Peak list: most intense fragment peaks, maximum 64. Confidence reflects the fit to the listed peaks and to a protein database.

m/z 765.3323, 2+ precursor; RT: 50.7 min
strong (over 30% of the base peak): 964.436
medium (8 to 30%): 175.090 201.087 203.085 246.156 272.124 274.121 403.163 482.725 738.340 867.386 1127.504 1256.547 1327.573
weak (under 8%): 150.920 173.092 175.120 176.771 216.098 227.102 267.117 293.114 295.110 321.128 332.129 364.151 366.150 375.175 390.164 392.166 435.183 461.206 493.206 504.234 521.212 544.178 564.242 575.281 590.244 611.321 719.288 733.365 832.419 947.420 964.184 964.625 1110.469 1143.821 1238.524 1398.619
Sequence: MAAEYPEYAEEAR
Confidence: high
Modifications: none; Monoisotopic mass: 1528.6504 Da; Precursor error: -0.2 ppm; Matched intensity: 84%; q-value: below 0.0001
Ion assignments: int(AE-CO) = 173.092, a_2 = 175.090, y_1 = 175.120, int(AE) = 201.087, b_2 = 203.085, int(PE) = 227.102, y_2 = 246.156, int(AAE) = 272.124, b_3 = 274.121, int(EY) = 293.114, int(AEY) = 364.151, int(EYP) = 390.164, b_4 = 403.163, int(AEYP) = 461.206, y_8(2+) = 482.725, y_4 = 504.234, y_5 = 575.281, int(PEYAE) = 590.244, int(PEYAEE) = 719.288, y_6 = 738.340, y_7 = 867.386, y_8-NH3 = 947.420, y_8 = 964.436, y_9-NH3 = 1110.469, y_9 = 1127.504, y_10-H2O = 1238.524, y_10 = 1256.547, y_11 = 1327.573, y_12 = 1398.619

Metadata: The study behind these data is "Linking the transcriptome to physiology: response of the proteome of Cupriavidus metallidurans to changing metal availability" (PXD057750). Biological source: Cupriavidus metallidurans CH34. The sample: medium: Tris-buffered mineral salt medium with sodium gluconate. Peptides were generated by digestion with trypsin. The spectra come from Orbitrap Exploris 480, and fragmentation was by HCD.